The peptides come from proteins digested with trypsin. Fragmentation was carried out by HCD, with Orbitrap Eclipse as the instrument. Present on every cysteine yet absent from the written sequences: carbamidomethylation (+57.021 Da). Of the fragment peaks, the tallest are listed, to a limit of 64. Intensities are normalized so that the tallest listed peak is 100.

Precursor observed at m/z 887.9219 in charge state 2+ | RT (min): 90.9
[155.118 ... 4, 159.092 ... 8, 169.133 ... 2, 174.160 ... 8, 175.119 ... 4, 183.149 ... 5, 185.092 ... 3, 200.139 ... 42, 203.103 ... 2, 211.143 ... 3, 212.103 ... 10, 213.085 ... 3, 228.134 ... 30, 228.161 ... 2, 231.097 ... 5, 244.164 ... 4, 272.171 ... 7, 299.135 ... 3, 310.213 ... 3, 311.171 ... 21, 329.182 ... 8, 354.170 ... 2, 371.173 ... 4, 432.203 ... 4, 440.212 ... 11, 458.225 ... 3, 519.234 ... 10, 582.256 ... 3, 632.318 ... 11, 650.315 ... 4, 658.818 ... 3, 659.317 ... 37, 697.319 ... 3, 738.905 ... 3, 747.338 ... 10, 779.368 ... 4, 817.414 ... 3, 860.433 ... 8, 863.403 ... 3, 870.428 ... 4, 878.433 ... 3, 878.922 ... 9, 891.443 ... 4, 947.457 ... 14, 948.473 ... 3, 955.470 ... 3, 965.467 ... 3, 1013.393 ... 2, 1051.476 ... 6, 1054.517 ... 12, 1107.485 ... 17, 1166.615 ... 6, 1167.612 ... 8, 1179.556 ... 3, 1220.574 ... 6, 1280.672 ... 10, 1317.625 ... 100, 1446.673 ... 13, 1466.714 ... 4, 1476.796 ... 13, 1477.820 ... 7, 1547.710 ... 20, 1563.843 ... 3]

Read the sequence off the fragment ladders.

The precursor appears at m/z 887.9219 with charge 2+; its neutral mass is 1773.829 Da.

y-ion ladder, read starting at the C-terminus, from H2O plus a proton (19.018):
y1 175.119: +156.101 = R
y2 272.171: +97.052 = P
y3 432.203: +160.032 = C(+57.02)
y4 519.234: +87.031 = S
y5 632.318: +113.084 = L/I
y6 747.338: +115.020 = D
y7 860.433: +113.095 = L/I
y8 947.457: +87.024 = S
y9 1107.485: +160.028 = C(+57.02)
y10 1220.574: +113.089 = L/I
y11 1317.625: +97.051 = P
y12 1446.673: +129.048 = E
y13 1547.710: +101.037 = T
What remains between the final y ion and the whole peptide (MH+)? 227.13 = a gap that fits A + R, or L/I + N, or Q + V (order open)

b-ion ladder, read starting at the N-terminus, from a single proton (1.007):
b2 228.134: +227.127 = a gap that fits A + R, or L/I + N, or Q + V (order open)
b3 329.182: +101.048 = T
b4 458.225: +129.043 = E

Result: <gap 227.127>TEPLCSLDLSCPR, incomplete where a mass is shown. L = Leu or Ile.

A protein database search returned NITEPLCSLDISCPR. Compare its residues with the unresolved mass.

227.127: NI, 227.127 by calculation
Its calculated mass is 1773.839 Da, and the precursor gives 1773.829.

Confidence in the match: very high, 99%
Ions assigned:
- 1317.63: y11
- 200.14: a2
- 659.32: y11++
- 228.13: b2
- 311.17: b3-H2O
- 1547.71: y13
- 1107.49: y9
- 947.46: y8
- 1446.67: y12
- 440.21: b4-H2O
- 632.32: y5
- 747.34: y6
- 519.23: y4
- 878.92: precursor-H2O++
- 860.43: y7
- 329.18: b3
- 272.17: y2
- 1220.57: y10
- 183.15: int. PL-CO
- 231.10: int. TE
- 650.32: y11-H2O++
- 175.12: y1
- 371.17: int. PLC
- 432.20: y3
- 211.14: int. PL
- 213.09: int. TE-H2O
- 458.23: b4
- 203.10: int. TE-CO